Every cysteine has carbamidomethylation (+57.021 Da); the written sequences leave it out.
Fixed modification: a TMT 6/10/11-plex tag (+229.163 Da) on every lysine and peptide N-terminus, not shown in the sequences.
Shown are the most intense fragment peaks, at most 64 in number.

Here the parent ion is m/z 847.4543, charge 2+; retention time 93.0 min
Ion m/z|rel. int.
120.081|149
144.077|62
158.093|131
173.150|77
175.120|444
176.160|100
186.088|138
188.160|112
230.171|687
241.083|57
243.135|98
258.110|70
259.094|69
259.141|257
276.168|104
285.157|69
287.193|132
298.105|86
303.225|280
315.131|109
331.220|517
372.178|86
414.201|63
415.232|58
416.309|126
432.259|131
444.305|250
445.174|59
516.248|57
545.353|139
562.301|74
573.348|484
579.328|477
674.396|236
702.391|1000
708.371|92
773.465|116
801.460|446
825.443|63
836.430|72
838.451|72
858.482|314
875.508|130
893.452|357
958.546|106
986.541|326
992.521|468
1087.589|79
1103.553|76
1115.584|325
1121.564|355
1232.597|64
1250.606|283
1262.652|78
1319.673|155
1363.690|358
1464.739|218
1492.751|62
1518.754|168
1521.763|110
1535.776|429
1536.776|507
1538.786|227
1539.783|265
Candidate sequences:
- TLEEVGQEFGVTR: 99%
Intensity explained: 78% | Backbone bonds with an ion: 12 of 12 | From protein: RNA polymerase sigma factor SigA (sigA, B8FTY1) | Taxon: Desulfitobacterium hafniense
Fragment annotation:
702.39  b(4)
230.17  intact tag
331.22  b(1)
573.35  b(3)
579.33  y(5)
992.52  y(9)
801.46  b(5)
175.12  y(1)
1363.69  y(12)
893.45  y(8)
1121.56  y(10)
986.54  b(7)
1115.58  b(8)
858.48  b(6)
1250.61  y(11)
303.23  a(1)
259.14  y(2)-NH3
444.31  b(2)
674.40  a(4)
1319.67  b(10)
120.08  Imm-F
545.35  a(3)
186.09  internal GQ
158.09  y(1)-NH3
432.26  y(4)
416.31  a(2)
773.47  a(5)
315.13  internal GQE
958.55  a(7)
276.17  y(2)
243.14  internal LE
708.37  y(6)
372.18  internal LEE
1087.59  a(8)
1262.65  b(9)
1103.55  y(10)-H2O
562.30  y(5)-NH3
836.43  y(7)
838.45  precursor-H2O++
258.11  internal QE
285.16  internal VGQ
259.09  internal EE
1232.60  y(11)-H2O
414.20  internal EVGQ
415.23  y(4)-NH3
241.08  internal EE-H2O

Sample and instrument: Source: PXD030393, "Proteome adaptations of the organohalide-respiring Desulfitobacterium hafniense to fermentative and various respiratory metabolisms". Source species: Desulfitobacterium hafniense DCB-2. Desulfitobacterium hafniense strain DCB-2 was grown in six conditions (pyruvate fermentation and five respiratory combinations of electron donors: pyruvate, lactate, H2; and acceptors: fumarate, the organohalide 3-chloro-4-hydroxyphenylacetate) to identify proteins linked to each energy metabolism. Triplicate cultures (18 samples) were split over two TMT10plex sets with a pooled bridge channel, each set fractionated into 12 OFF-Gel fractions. Digestion protease: trypsin. Instrument: Orbitrap Fusion Lumos; fragmentation: HCD.